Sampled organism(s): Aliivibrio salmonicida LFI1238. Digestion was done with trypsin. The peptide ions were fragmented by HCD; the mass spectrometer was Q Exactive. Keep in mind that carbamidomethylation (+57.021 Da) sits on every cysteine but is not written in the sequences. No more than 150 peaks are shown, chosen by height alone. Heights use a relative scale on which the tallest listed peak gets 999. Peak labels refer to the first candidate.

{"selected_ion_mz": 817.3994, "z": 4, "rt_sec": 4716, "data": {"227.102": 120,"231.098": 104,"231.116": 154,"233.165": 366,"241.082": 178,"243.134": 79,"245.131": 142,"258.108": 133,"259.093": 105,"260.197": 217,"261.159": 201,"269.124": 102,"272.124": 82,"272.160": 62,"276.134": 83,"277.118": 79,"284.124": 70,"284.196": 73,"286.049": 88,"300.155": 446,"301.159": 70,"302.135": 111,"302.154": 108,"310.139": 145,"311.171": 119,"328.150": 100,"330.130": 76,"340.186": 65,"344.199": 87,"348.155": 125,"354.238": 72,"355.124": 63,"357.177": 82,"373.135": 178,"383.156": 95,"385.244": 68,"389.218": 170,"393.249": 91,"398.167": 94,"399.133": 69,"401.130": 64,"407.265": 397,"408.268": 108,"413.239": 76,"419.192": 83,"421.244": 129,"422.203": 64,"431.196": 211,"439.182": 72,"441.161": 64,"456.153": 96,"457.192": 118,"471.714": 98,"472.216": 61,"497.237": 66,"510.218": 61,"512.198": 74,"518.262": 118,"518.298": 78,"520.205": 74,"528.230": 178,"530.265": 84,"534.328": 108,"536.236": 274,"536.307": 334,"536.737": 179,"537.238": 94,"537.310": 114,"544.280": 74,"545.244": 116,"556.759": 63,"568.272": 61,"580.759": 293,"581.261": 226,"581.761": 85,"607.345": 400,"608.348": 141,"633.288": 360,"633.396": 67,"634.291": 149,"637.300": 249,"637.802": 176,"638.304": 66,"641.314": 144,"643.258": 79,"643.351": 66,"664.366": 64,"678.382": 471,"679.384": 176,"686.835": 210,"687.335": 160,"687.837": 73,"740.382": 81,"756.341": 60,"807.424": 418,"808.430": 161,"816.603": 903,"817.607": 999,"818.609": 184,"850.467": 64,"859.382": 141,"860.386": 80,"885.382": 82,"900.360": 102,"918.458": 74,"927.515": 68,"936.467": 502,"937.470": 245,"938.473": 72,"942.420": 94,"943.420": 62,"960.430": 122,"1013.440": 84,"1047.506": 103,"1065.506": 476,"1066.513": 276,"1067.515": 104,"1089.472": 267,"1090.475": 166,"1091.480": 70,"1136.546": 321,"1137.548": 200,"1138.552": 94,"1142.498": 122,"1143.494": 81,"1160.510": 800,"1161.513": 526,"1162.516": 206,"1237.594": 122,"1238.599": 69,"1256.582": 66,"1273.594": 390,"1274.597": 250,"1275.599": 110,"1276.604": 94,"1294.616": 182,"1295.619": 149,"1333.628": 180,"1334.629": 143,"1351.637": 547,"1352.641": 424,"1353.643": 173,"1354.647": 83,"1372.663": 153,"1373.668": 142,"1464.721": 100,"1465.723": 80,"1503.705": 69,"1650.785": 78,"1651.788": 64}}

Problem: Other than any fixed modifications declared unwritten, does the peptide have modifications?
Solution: Nope.

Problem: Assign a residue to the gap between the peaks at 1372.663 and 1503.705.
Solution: The interval measures 131.042 and matches methionine (M), residue mass 131.040.

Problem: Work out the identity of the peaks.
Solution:
ion	m/z
y2 +IK	260.197
y3 +F	407.265
y4 +E	536.307
y5 +A	607.345
y6 +A	678.382
y7 +E	807.424
y8 +E	936.467
y9 +E	1065.506
y10 +A	1136.546
y11 +T	1237.594
y12 +G	1294.616
y13 +G	1351.637
y14 +I	1464.721
y16 +GE	1650.785
b2 +LF	261.159
b3 +Q	389.218
b4 +E	518.262
b5 +D	633.288
b7 +PE	859.382
b8 +T	960.430
b9 +E	1089.472
b10 +A	1160.510
b11 +I	1273.594
b12 +V	1372.663
b13 +M	1503.705
y4-H2O	518.298
y8-H2O	918.458
y9-H2O	1047.506
y13-H2O	1333.628
b8-H2O	942.420
b10-H2O	1142.498
a2	233.165
int. PE	227.102
int. ET	231.098
int. VM	231.116
int. EE-H2O	241.082
int. EI	243.134
int. MI	245.131
int. QE	258.108
int. EE	259.093
int. EAA	272.124
int. FQ	276.134
int. EF	277.118
int. TEA-H2O	284.124
int. AIV	284.196
int. IGE	300.155
int. TEA	302.135
int. MIG	302.154
int. PET-H2O	310.139
int. PET	328.150
int. AEE	330.130
int. IVM	344.199
int. AEF	348.155
int. QED-H2O	355.124
int. GEIG	357.177
int. QED	373.135
int. EAIV	413.239
int. AAEF	419.192
int. MIGE	431.196
int. PETE	457.192
int. FQED	520.205
int. PETEA	528.230
int. PETEAI	641.314
int. IGE isotope	301.159
y3 isotope	408.268
y4 isotope	537.310
y5 isotope	608.348
b5 isotope	634.291
y6 isotope	679.384
y7 isotope	808.430
b7 isotope	860.386
y8 isotope	937.470
y8 2nd isotope	938.473
b8-H2O isotope	943.420
y9 isotope	1066.513
y9 2nd isotope	1067.515
b9 isotope	1090.475
b9 2nd isotope	1091.480
y10 isotope	1137.548
y10 2nd isotope	1138.552
b10-H2O isotope	1143.494
b10 isotope	1161.513
b10 2nd isotope	1162.516
y11 isotope	1238.599
b11 isotope	1274.597
b11 2nd isotope	1275.599
b11 3rd isotope	1276.604
y12 isotope	1295.619
y13-H2O isotope	1334.629
y13 isotope	1352.641
y13 2nd isotope	1353.643
y13 3rd isotope	1354.647
b12 isotope	1373.668
y14 isotope	1465.723
y16 isotope	1651.788

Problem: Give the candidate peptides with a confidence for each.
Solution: LFQEDPETEAIVMIGEIGGTAEEEAAEFIK - 0.99

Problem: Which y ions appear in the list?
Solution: y2, y3, y4, y5, y6, y7, y8, y9, y10, y11, y12, y13, y14 and y16.

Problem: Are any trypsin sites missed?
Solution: Missed sites: 0.